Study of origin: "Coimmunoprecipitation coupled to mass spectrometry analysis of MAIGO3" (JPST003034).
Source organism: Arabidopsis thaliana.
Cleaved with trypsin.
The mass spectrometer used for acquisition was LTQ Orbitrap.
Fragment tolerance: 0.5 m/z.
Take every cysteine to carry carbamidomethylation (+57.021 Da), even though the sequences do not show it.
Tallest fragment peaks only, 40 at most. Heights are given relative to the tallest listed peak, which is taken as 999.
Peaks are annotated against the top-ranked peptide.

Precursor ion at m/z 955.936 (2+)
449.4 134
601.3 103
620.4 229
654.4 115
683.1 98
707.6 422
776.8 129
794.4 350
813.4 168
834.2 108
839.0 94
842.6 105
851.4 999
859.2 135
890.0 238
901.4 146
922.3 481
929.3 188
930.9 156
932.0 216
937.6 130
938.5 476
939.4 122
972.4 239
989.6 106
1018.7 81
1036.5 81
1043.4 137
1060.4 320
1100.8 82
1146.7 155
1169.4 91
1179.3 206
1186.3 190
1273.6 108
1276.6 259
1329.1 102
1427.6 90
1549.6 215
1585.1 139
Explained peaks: y4 at 449.4, y6 +GN at 620.4, y7 +S at 707.6, y8 +S at 794.4, y9 +G at 851.4, y10 +A at 922.3, y16++ at 842.6, b8 at 989.6, b9 +A at 1060.4, b15 at 1549.6, y13-NH3 at 1276.6, b5-NH3 at 601.3, b7-NH3 at 859.2, b8-NH3 at 972.4, b9-NH3 at 1043.4, b12-H2O at 1273.6
Best hit: LNVCMEELAGSSGNSQSK (prob. 0.99)
Mods: only the fixed ones
Chemical formula: C75H127N23O31S2
Cleavages seen: 8 of 17
Precursor neutral mass: 1909.857 Da
Order not fixed by the main ion series: L1-N2, V3-L8, G13-N14, Q16-K18